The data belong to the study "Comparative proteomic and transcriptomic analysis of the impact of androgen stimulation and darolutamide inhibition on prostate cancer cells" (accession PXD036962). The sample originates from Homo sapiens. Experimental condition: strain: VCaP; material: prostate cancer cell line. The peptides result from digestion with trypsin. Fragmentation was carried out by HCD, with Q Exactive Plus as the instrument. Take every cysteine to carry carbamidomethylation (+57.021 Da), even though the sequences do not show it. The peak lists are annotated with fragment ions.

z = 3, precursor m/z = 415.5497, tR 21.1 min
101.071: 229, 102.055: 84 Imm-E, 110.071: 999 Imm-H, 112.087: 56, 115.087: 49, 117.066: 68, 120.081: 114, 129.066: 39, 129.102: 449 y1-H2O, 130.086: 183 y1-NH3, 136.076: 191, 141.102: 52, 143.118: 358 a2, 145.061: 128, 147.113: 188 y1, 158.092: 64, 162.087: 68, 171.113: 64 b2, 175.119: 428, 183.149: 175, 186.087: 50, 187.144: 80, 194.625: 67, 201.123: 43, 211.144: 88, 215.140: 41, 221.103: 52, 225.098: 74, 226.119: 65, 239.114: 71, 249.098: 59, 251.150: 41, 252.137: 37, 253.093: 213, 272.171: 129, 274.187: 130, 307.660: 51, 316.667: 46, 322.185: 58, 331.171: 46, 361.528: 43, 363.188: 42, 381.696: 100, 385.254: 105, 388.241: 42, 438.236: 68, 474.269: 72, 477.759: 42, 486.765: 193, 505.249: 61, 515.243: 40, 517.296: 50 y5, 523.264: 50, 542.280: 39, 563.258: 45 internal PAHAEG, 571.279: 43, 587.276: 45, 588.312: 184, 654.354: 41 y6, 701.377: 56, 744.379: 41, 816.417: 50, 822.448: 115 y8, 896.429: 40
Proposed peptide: GIDHPAHAEGIK
Est. probability: 0.90
Alternatives: none
Modified residues: none
Elemental formula: C54H85N17O17
Monoisotopic mass: 1243.6309 Da
Matched intensity: 37%
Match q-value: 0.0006
From protein: Sterile alpha motif domain-containing protein 12 (SAMD12, Q8N8I0)
Species: Homo sapiens
Residues the ladder does not order: G1-I2, D3-H4, P5-A6, A8-I11